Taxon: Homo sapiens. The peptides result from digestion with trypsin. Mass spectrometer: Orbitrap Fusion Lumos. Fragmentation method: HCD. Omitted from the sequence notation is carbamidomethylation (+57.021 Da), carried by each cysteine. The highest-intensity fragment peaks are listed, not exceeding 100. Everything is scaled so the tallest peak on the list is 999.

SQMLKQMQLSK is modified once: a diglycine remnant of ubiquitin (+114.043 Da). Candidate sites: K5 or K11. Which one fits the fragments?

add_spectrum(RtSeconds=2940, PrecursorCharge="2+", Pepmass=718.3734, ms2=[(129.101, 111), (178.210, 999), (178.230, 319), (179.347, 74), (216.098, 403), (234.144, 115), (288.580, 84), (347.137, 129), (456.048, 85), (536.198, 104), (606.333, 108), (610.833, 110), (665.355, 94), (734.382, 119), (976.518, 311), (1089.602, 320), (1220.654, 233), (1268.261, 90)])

There is a fit between y(2) at 234.144, y(5) at 606.333 and y(6) at 734.382 and K5, and none between y(2) at 234.144, y(5) at 606.333 and y(6) at 734.382 and K11. The site is K5, and the peptide is written SQMLK[+114.0429]QMQLSK.

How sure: 99%
Assignments:
* 234.14 = y(2)
* 606.33 = y(5)
* 734.38 = y(6)
* 976.52 = y(7)
* 1089.60 = y(8)
* 1220.65 = y(9)
* 610.83 = y(9)^2
* 216.10 = b(2)
* 347.14 = b(3)
* 129.10 = y(1)-H2O